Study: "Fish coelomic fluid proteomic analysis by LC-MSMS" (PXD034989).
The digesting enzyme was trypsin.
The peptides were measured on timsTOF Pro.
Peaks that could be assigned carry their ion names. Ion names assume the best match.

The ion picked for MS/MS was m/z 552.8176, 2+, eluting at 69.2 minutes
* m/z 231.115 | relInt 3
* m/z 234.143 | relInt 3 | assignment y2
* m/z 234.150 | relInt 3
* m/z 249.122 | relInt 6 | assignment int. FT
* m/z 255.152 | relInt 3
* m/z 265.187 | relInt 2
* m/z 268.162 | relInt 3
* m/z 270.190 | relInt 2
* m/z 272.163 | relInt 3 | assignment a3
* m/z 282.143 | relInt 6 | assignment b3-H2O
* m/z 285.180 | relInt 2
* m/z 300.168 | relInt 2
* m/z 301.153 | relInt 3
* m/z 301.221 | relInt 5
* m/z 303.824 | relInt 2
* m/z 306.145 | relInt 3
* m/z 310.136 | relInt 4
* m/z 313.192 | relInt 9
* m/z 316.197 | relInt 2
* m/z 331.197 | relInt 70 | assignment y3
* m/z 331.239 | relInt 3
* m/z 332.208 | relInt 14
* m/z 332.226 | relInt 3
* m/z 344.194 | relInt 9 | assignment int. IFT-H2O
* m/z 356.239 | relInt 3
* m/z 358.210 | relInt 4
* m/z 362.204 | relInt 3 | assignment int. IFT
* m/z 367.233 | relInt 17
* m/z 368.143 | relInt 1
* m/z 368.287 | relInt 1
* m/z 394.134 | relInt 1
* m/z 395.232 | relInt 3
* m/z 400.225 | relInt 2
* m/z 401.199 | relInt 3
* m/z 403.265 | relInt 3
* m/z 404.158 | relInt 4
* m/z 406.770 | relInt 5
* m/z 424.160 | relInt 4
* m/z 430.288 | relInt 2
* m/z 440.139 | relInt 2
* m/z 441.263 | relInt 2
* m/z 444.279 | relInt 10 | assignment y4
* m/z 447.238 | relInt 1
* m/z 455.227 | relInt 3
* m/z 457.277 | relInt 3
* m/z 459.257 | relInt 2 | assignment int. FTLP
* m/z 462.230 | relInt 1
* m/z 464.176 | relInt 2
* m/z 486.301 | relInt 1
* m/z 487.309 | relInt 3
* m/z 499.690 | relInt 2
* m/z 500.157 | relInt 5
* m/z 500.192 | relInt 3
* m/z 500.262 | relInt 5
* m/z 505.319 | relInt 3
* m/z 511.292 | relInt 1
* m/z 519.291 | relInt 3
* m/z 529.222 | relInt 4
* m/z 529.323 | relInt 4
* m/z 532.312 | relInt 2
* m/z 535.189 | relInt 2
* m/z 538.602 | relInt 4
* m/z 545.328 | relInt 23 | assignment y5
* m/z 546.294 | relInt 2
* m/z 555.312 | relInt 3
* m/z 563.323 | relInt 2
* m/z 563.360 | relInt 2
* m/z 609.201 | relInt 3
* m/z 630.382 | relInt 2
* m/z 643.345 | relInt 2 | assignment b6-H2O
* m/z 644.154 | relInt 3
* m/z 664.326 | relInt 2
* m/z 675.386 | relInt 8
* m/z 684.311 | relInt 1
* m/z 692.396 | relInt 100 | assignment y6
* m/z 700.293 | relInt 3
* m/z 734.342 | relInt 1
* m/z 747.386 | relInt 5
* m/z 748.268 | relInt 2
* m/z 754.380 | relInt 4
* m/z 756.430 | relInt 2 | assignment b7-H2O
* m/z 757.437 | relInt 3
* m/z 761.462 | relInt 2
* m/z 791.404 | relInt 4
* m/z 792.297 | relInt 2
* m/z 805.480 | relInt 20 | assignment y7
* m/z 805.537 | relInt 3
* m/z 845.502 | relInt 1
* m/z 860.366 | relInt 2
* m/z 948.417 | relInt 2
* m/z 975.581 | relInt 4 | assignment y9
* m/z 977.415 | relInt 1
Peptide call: EGLIFTLPSK, 99%
Modified residues: none
Precursor error: -1.8 ppm
Bonds covered: 7 of 9
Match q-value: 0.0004
Residues whose order the peaks leave open: G2-L3, S9-K10